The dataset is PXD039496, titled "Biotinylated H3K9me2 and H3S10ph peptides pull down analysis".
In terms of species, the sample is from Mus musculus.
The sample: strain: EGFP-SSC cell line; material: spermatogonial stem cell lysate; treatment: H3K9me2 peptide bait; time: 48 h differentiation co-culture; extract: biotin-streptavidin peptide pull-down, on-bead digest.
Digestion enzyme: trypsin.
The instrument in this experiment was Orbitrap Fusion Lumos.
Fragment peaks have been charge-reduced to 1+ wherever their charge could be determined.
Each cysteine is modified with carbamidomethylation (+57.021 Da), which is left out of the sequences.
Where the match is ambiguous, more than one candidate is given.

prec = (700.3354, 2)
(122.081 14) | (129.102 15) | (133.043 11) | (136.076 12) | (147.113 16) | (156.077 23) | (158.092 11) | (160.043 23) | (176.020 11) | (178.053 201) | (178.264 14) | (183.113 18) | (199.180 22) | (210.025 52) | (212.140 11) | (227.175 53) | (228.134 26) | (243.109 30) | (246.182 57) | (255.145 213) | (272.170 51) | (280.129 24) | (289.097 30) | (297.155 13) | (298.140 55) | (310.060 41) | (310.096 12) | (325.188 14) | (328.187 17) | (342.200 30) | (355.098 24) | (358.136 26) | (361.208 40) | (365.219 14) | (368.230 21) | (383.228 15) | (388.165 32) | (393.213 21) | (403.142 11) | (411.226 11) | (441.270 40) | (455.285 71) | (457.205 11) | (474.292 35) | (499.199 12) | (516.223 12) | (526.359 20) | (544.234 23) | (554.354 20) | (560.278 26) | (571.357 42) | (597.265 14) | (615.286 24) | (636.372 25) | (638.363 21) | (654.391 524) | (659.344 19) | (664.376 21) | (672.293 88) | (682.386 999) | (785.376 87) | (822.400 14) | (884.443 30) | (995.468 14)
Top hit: LNCQVIGASVDSH
Match confidence: 90%
Mods: only the fixed ones
Calculated monoisotopic mass: 1398.6562 Da
Error: +0.1 ppm
Intensity explained: 13%
Bond coverage: 10 of 12
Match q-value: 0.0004
Protein: Peroxiredoxin-1 (Prdx1, P35700)
Residues: 69-81
Observed mass: 1398.656 Da
Specificity: one end was not made by the enzyme
Order not fixed by the main ion series: L1-N2, G7-A8
Peak labels:
672.293 y7
785.376 y8
388.165 b3
884.443 y9
243.109 y2
358.136 y3
228.134 b2
615.286 b5
544.234 y5
156.077 y1
597.265 y6-H2O
995.468 y10-NH3
499.199 b4-NH3
516.223 b4
457.205 y4
133.043 immonium C(cam)